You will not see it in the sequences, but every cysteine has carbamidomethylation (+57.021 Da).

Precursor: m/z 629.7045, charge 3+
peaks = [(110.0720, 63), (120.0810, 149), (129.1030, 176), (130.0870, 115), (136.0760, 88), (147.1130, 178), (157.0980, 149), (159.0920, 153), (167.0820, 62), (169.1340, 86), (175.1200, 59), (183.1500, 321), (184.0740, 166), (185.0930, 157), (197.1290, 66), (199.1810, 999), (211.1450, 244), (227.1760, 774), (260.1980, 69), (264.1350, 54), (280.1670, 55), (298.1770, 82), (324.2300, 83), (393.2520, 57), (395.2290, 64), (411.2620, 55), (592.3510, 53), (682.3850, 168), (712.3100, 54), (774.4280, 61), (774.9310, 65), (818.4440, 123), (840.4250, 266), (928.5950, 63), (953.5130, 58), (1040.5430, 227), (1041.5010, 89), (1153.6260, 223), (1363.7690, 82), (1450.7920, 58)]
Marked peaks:
y1 147.1130
y2 260.1980
y5 592.3510
y7 840.4250
y8 953.5130
y9 1040.5430
y10 1153.6260
y12 1363.7690
y12++ 682.3850
y13 1450.7920
y14++ 774.4280
b2 227.1760
y1-H2O 129.1030
y1-NH3 130.0870
a2 199.1810
internal PS-CO 157.0980
internal PS-H2O 167.0820
internal LP-CO 183.1500
internal PS 185.0930
internal LP 211.1450
internal LPS-H2O 280.1670
internal LPS 298.1770
internal LLP 324.2300
internal LPSP 395.2290
internal LLPS 411.2620
immonium F 120.0810
y14++ iso1 774.9310
Candidates, best first: {"LLLPSPILSIPEFNALK plus a sodium ion in place of a proton (+21.982 Da), site not determined": 0.90}
Organism: Neurospora crassa | Neutral mass: 1886.092 Da

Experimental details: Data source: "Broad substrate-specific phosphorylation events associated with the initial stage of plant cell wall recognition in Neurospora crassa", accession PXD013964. Species sampled: Neurospora crassa. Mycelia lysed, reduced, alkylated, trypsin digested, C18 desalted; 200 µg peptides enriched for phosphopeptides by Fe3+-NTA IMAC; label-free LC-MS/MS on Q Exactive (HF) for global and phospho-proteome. The sample: strain: FGSC 2489; genotype: wild type; medium: Vogel's salts, pre-grown on 2% sucrose; treatment: cellobiose; dose: 0.5%; time: 2 minute. Digestion enzyme: trypsin.